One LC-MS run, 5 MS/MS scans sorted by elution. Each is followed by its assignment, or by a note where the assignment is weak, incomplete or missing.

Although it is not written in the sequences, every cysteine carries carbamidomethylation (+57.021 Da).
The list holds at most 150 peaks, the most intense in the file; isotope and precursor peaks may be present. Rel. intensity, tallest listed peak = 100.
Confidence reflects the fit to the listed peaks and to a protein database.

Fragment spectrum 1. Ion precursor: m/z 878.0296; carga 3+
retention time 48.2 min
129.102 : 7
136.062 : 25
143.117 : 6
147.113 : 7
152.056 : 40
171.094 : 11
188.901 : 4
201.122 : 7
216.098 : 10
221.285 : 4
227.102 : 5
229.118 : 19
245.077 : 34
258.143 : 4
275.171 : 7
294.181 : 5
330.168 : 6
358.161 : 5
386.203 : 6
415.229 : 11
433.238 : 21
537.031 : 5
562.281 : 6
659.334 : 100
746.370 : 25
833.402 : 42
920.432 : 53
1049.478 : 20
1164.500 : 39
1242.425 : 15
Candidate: GLNTS(ph)QESDDDILDESSSPEGTQK
Conf.: 50%
Lower-ranked matches: GLNTSQES(ph)DDDILDESSSPEGTQK, 45%; GLNT(ph)SQESDDDILDESSSPEGTQK, 5%
Annotated peaks, assuming the first: 659.33 [y6]; 920.43 [y9]; 833.40 [y8]; 1164.50 [y11]; 245.08 [int DE]; 746.37 [y7]; 433.24 [y4]; 1049.48 [y10]; 229.12 [int DI]; 1242.43 [b11]; 415.23 [y4-H2O]; 216.10 [int NT]; 147.11 [y1]; 275.17 [y2]; 129.10 [y1-H2O]; 201.12 [int DI-CO]; 143.12 [a2]; 330.17 [y6++]; 562.28 [y5]; 386.20 [b4]; 227.10 [int PE]; 358.16 [int LDE]; 258.14 [y2-NH3]

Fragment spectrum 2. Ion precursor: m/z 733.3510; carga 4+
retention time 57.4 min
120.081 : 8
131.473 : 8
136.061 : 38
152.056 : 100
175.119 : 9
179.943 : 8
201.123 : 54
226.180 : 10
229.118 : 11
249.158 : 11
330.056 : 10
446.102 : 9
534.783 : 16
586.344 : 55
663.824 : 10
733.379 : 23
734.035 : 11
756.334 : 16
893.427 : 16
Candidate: DLQYITVSKEELSSGDSLS(ph)PDPWKR
Conf.: 40%
Lower-ranked matches: DLQYITVSKEELSSGDS(ph)LSPDPWKR, 10%; DLQYITVSKEELSS(ph)GDSLSPDPWKR, 10%
Annotated peaks, assuming the first: 586.34 [y4]; 201.12 [a2]; 756.33 [y13++]; 229.12 [b2]; 663.82 [y12-H3PO4++]; 175.12 [y1]

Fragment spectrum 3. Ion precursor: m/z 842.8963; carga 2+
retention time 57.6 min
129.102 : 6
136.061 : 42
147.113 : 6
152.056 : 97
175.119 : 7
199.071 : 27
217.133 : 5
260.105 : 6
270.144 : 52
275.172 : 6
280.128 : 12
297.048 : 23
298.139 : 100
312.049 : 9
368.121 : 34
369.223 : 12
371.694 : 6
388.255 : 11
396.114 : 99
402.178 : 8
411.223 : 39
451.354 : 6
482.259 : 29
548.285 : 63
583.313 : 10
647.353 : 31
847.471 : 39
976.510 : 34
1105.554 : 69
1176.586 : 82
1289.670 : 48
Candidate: S(ph)EVLAEESIVCLQK
Conf.: 99%
Annotated peaks: 298.14 [b3-H3PO4]; 396.11 [b3]; 1176.59 [y10]; 1105.55 [y9]; 548.29 [y4]; 1289.67 [y11]; 411.22 [b4-H3PO4]; 847.47 [y7]; 368.12 [a3]; 976.51 [y8]; 647.35 [y5]; 482.26 [b5-H3PO4]; 199.07 [b2-H3PO4]; 297.05 [b2]; 388.26 [y3]; 402.18 [int CLQ]; 129.10 [y1-H2O]; 275.17 [y2]; 147.11 [y1]; 260.11 [int VC]

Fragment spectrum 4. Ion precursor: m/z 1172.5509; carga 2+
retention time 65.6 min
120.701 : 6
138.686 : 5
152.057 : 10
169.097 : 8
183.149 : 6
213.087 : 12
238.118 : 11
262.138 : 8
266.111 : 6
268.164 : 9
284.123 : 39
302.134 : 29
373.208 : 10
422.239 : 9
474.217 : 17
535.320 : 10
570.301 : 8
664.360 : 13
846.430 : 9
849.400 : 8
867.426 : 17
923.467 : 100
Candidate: ETAVPGPLGIEDISPNLS(ph)PDDK
Conf.: 85%
Annotated peaks: 923.47 [y18-H3PO4++]; 284.12 [b3-H2O]; 302.13 [b3]; 867.43 [y8-H3PO4]; 474.22 [y4]; 213.09 [b2-H2O]; 846.43 [y16-H3PO4++]; 422.24 [int PGPLG]; 268.16 [int AVP]; 262.14 [y2]

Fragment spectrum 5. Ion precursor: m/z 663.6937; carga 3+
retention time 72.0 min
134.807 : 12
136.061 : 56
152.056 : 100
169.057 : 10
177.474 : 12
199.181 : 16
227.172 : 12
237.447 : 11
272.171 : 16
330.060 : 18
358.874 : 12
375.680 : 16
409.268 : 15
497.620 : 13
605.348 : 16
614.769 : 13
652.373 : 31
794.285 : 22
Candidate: IIIEELSLVAASPTLS(ph)PR
Conf.: 50%
Lower-ranked matches: IIIEELSLVAASPT(ph)LSPR, 5%
Annotated peaks, assuming the first: 652.37 [y6-H3PO4]; 199.18 [a2]; 272.17 [y2]; 375.68 [y6++]; 227.17 [b2]

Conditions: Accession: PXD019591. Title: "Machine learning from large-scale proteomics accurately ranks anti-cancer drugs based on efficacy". Organism(s): Homo sapiens. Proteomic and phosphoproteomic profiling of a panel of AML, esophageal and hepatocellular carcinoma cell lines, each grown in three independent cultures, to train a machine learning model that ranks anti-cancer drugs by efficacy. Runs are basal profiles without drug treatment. Sample conditions: material: cancer cell line. Proteins were subjected to digestion with trypsin. Data were collected on Q Exactive Plus.